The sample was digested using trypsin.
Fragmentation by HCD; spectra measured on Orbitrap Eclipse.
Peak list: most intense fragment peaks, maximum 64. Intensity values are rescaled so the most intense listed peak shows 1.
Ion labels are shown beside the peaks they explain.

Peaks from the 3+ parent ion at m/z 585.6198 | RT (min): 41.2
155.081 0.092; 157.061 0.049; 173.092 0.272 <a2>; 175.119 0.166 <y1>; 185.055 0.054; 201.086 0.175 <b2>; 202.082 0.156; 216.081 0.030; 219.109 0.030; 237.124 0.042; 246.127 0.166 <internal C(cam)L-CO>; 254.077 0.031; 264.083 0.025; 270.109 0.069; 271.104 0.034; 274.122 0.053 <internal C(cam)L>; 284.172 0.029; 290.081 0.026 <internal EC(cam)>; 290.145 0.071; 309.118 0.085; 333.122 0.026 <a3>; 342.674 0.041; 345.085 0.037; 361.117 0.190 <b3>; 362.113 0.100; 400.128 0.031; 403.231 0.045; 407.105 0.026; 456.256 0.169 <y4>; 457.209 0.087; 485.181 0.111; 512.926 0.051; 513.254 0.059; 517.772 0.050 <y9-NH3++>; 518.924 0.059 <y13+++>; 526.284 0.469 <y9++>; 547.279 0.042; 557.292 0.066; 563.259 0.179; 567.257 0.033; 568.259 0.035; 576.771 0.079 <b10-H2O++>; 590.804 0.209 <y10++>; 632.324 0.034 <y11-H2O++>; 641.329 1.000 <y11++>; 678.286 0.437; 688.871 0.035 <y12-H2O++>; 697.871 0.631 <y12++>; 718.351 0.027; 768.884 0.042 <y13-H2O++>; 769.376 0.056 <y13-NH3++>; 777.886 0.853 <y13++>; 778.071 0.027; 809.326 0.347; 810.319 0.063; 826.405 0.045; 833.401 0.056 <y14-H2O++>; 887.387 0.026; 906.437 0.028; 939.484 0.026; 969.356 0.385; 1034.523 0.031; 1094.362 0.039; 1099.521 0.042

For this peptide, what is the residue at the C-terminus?
R, arginine.

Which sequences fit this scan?
  AEC(cam)LTEPVNREPPSR	very high